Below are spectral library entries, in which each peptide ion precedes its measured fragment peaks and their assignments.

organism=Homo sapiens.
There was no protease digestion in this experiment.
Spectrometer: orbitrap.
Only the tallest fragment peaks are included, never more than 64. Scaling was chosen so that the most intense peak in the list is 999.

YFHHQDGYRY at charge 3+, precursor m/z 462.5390
1188.482 ... 28
1187.501 ... 23 = b9-NH3
1179.516 ... 12
1179.401 ... 26
1075.470 ... 48 = y8
1040.434 ... 34
938.411 ... 489 = y7
938.338 ... 16
921.385 ... 42 = y7-NH3
903.374 ... 161
801.352 ... 276 = y6
784.327 ... 59 = y6-NH3
783.340 ... 20 = y6-H2O
775.347 ... 84
740.310 ... 64
673.293 ... 159 = y5
638.289 ... 87
621.263 ... 25
603.254 ... 17 = y9-NH3++
558.267 ... 262 = y4
510.232 ... 59
501.246 ... 17 = y3
456.707 ... 25
448.197 ... 38 = b3
439.188 ... 14
430.188 ... 12 = b3-H2O
422.193 ... 25 = internal FHH
417.114 ... 14
404.183 ... 23
395.203 ... 67
388.177 ... 61
385.173 ... 14
381.152 ... 27 = internal HQD
377.193 ... 12 = internal GYR
359.028 ... 18
338.183 ... 33 = y2
331.114 ... 50
321.156 ... 41 = y2-NH3
303.145 ... 17
303.120 ... 15
285.135 ... 142 = internal FH
283.144 ... 91 = a2
275.125 ... 72 = internal HH
270.622 ... 13
268.108 ... 65
266.126 ... 37 = internal HQ
258.099 ... 54
257.140 ... 46 = internal FH-CO
249.099 ... 15
247.130 ... 30 = internal HH-CO
227.032 ... 24
212.118 ... 35
202.109 ... 21
193.097 ... 13
182.081 ... 22 = y1
175.119 ... 16
155.093 ... 26
138.066 ... 18
136.076 ... 999 = imm(Y)
120.081 ... 190 = imm(F)
119.049 ... 89
115.087 ... 14
112.087 ... 16 = imm(R-NH3)
110.071 ... 467 = imm(H)
Posterior probability: 0.99

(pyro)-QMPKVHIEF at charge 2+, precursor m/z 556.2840
994.471 ... 89
952.446 ... 121
925.495 ... 70
869.488 ... 66 = y7
835.466 ... 93
816.508 ... 58
789.445 ... 87
772.432 ... 52 = y6
715.459 ... 127
704.406 ... 51 = internal PKVHIE
704.355 ... 999 = b6
676.360 ... 561 = a6
663.363 ... 139
630.373 ... 135
605.285 ... 94
593.286 ... 57
575.366 ... 65 = internal PKVHI
567.296 ... 204 = b5
549.286 ... 302 = b5-H2O
545.273 ... 51 = y4
539.301 ... 59 = a5
506.743 ... 45
503.211 ... 77
462.282 ... 116 = internal PKVH
462.245 ... 49
435.247 ... 49 = y7++
434.288 ... 108
395.226 ... 47
393.224 ... 50
371.166 ... 117
352.708 ... 83
350.219 ... 96 = internal VHI
349.162 ... 47
333.155 ... 462
325.224 ... 47 = internal PKV
307.213 ... 49
277.118 ... 347 = y2-H2O
274.190 ... 53
251.150 ... 98
249.160 ... 57
243.134 ... 88
237.135 ... 161
235.119 ... 89
231.113 ... 166
227.176 ... 52
227.028 ... 97
226.155 ... 280
223.156 ... 98
215.139 ... 98
215.085 ... 49 = a2
203.081 ... 68
199.180 ... 135
184.073 ... 58
182.081 ... 142
173.129 ... 48
169.061 ... 49
166.086 ... 294 = y1
165.055 ... 79
136.076 ... 545
133.086 ... 63
132.102 ... 58
129.102 ... 242
120.081 ... 505 = imm(F)
110.071 ... 302 = imm(H)
Posterior probability: 0.99